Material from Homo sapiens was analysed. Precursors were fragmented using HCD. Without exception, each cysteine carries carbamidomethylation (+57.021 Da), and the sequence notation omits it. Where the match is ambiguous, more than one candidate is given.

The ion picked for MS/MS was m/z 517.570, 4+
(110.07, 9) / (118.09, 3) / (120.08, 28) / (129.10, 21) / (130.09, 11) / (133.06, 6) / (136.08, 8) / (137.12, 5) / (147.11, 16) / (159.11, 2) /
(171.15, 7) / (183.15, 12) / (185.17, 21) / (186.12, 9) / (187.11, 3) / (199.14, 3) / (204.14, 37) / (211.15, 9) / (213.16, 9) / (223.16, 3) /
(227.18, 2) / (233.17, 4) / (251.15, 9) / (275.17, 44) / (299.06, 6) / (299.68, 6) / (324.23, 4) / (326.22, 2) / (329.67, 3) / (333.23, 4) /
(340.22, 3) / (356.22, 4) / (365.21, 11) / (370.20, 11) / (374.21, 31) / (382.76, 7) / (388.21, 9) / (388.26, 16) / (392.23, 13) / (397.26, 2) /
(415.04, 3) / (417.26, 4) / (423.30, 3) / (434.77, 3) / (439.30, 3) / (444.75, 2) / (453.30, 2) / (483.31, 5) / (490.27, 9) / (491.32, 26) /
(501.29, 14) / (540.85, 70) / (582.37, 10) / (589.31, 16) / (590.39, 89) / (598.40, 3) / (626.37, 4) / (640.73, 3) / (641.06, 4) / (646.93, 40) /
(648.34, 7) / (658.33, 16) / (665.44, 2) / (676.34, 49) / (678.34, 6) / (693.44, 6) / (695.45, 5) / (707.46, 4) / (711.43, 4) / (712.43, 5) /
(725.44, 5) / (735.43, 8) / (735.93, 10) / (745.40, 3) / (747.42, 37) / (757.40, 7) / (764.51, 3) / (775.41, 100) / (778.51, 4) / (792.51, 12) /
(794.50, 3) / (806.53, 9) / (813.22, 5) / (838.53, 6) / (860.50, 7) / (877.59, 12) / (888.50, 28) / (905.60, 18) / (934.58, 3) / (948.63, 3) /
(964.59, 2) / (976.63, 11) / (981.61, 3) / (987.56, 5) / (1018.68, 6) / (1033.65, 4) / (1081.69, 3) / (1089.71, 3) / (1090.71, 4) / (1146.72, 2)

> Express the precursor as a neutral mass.
Neutral mass: 2066.251 Da; formula: (m/z − 1.00728) × 4.

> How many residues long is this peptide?
A total of 19 residues.

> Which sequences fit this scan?
FLRGDSVIVVLRNPLIAGK
Conf.: 0.99
Alternative assignments: n/a

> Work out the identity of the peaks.
120.08 (imm F), 129.10 (y1-H2O), 130.09 (y1-NH3), 147.11 (y1), 171.15 (int(VV-CO)), 183.15 (int(PL-CO)), 185.17 (int(VI-CO)), 186.12 (y2-H2O), 187.11 (y2-NH3), 199.14 (int(VV)), 204.14 (y2), 211.15 (int(PL)), 213.16 (int(VI)), 227.18 (int(LI)), 233.17 (a2), 275.17 (y3), 324.23 (int(PLI)), 329.67 (b6-H2O^2+), 388.21 (b7^2+), 388.26 (y4), 417.26 (b3), 434.77 (y8^2+), 444.75 (b8^2+), 483.31 (int(VLRN)), 491.32 (y9^2+), 540.85 (y10^2+), 589.31 (b5), 590.39 (y11^2+), 598.40 (y6), 640.73 (y18^3+), 641.06 (y18^3+ 13C), 646.93 (y12^2+), 658.33 (b6-H2O), 676.34 (b6), 735.43 (b13^2+), 735.93 (b13^2+ 13C), 747.42 (a7), 757.40 (b7-H2O), 775.41 (b7), 860.50 (a8), 888.50 (b8), 964.59 (y9-NH3), 987.56 (b9)

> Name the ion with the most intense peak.
For m/z 775.41, the assignment is b7: the first 7 residues (FLRGDSV), charge 1+.

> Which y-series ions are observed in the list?
y1, y2, y3, y4, y6, y8, y9, y10, y11, y12 and y18.

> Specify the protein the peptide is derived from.
Small nuclear ribonucleoprotein Sm D2 (SNRPD2, P62316), residues 100 to 118.

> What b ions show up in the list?
b3, b5, b6, b7, b8, b9 and b13.